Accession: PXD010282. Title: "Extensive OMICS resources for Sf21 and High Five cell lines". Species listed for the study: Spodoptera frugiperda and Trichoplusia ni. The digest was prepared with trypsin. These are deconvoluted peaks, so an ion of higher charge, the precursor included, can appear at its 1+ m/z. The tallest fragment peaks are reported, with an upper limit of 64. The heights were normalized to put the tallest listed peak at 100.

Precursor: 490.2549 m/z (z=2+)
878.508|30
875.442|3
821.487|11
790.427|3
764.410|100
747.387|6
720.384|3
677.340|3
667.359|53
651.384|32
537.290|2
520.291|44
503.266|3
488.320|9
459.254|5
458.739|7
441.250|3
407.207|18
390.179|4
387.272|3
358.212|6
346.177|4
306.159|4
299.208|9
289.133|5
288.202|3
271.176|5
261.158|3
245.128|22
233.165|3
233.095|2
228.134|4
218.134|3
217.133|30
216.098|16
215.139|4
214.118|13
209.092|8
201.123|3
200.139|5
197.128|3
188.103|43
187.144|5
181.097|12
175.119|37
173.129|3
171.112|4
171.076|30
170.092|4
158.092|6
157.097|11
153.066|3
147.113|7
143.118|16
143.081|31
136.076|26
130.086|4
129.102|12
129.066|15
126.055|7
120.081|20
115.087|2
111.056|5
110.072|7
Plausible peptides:
1. NTPFLTMR (confident)
Calculated mass: 978.4957 Da | Intensity explained: 55% | Cleavages seen: 6 of 7 | Order taken from the database: N1-T2
Annotation: 120.081 -> Imm-F, 158.092 -> y1-NH3, 175.119 -> y1, 187.144 -> LT-CO internal, 188.103 -> a2, 197.128 -> LT-H2O internal, 215.139 -> LT internal, 216.098 -> b2, 217.133 -> PF-CO internal, 218.134 -> PF-CO internal isotope, 233.095 -> TM internal, 233.165 -> FL-CO internal, 245.128 -> PF internal, 261.158 -> FL internal, 289.133 -> y2-NH3, 306.159 -> y2, 346.177 -> TPF internal, 358.212 -> PFL internal, 390.179 -> y3-NH3, 407.207 -> y3, 503.266 -> y4-NH3, 520.291 -> y4, 667.359 -> y5, 747.387 -> y6-NH3, 764.410 -> y6